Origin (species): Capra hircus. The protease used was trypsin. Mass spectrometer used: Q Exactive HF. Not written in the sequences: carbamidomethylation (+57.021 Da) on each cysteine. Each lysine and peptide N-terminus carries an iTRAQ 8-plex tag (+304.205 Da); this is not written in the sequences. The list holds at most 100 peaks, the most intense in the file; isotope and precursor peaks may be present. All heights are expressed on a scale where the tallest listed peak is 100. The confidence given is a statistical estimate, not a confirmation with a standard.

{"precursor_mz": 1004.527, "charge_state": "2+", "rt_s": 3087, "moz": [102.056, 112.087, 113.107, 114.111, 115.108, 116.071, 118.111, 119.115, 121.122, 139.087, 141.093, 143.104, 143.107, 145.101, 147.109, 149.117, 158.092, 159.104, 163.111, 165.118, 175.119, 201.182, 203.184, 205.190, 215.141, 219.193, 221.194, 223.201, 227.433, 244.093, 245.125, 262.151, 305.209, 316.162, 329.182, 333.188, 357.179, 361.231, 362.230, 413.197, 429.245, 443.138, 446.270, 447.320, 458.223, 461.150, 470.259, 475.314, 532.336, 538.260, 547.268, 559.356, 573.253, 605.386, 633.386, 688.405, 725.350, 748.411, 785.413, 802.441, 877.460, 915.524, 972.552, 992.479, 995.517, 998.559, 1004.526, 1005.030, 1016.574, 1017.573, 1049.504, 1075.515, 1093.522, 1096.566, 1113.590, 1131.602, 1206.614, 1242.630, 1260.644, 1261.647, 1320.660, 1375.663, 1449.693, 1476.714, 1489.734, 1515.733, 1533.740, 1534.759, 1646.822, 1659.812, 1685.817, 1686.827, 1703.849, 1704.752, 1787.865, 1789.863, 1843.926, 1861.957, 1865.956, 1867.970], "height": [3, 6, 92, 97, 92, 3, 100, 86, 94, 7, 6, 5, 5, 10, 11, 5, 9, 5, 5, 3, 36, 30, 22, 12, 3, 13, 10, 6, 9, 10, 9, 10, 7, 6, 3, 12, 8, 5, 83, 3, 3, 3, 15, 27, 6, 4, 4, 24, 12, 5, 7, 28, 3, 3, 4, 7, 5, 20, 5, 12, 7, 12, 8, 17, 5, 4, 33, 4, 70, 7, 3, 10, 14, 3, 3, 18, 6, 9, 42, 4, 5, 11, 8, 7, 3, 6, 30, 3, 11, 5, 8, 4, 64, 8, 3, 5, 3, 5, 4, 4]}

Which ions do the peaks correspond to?
| m/z | ion |
|---|---|
| 175.119 | y1 |
| 262.151 | y2 |
| 333.188 | y3 |
| 446.270 | y4 |
| 559.356 | y5 |
| 688.405 | y6 |
| 802.441 | y7 |
| 915.524 | y8 |
| 1016.574 | y9 |
| 1131.602 | y10 |
| 1260.644 | y11 |
| 1375.663 | y12 |
| 1476.714 | y13 |
| 1533.740 | y14 |
| 1646.822 | y15 |
| 362.230 | b1 |
| 475.314 | b2 |
| 532.336 | b3 |
| 633.386 | b4 |
| 748.411 | b5 |
| 877.460 | b6 |
| 992.479 | b7 |
| 1093.522 | b8 |
| 1206.614 | b9 |
| 1320.660 | b10 |
| 1449.693 | b11 |
| 158.092 | y1-NH3 |
| 245.125 | y2-NH3 |
| 316.162 | y3-NH3 |
| 429.245 | y4-NH3 |
| 785.413 | y7-NH3 |
| 998.559 | y9-H2O |
| 1113.590 | y10-H2O |
| 1242.630 | y11-H2O |
| 1515.733 | y14-H2O |
| 1075.515 | b8-H2O |
| 447.320 | a2 |
| 995.517 | precursor-H2O++ |
| 1004.526 | precursor++ |
| 215.141 | internal-TL |
| 244.093 | internal-NE |
| 329.182 | internal-TLN |
| 357.179 | internal-LNE |
| 458.223 | internal-TLNE |
| 461.150 | internal-TDED |
| 470.259 | internal-LNEI |
| 102.056 | Imm-E |
| 112.087 | Imm-R-NH3 |
| 113.107 | reporter |
| 114.111 | reporter |
| 115.108 | reporter |
| 118.111 | reporter |
| 119.115 | reporter |
| 121.122 | reporter |
| 1005.030 | precursor++ M+1 |
| 1017.573 | y9 M+1 |
| 1261.647 | y11 M+1 |

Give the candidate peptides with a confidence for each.
1) GLGTDEDTLNEILASR (firm)